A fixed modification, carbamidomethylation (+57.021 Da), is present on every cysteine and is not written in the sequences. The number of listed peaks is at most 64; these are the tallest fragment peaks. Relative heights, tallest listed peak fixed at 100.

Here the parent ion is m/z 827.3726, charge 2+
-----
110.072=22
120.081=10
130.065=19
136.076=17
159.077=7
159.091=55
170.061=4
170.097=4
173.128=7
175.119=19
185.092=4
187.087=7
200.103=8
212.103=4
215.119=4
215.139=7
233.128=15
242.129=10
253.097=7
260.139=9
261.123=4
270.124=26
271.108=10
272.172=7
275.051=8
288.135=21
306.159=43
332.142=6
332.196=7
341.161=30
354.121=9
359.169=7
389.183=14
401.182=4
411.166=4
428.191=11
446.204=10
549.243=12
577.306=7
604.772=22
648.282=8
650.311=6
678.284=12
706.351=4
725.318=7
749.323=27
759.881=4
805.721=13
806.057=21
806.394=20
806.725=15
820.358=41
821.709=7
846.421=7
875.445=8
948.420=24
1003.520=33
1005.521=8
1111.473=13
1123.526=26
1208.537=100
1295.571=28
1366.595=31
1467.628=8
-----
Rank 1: WTASPYQAAEQDMR [confident, 99%]
Formula: C71H104N20O24S | Calculated mass: 1652.7253 Da | Error: +3.2 ppm | From protein: Inactive C-alpha-formylglycine-generating enzyme 2 (SUMF2, Q8NBJ7) | Protein's organism: Homo sapiens | Measured neutral mass: 1652.731 Da
Ion assignments: imm Y = 136.076; internal AS = 159.077; imm W = 159.091; y1 = 175.119; internal SP = 185.092; internal QA = 200.103; internal PY-CO = 233.128; a2 = 260.139; internal PY = 261.123; b2-H2O = 270.124; b2 = 288.135; y2 = 306.159; b3-H2O = 341.161; b3 = 359.169; internal PYQ = 389.183; b4-H2O = 428.191; b4 = 446.204; y4 = 549.243; y10++ = 604.772; y11++ = 648.282; y5 = 678.284; y13-H2O++ = 725.318; y6 = 749.323; y7 = 820.358; y8 = 948.420; y9 = 1111.473; y10 = 1208.537; y11 = 1295.571; y12 = 1366.595; y13 = 1467.628

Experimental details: The sample was prepared from Homo sapiens. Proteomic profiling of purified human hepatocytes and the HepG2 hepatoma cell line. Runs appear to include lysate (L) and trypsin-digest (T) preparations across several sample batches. Experimental condition: method: Q Exactive, LC-MS/MS. Fragmentation | HCD.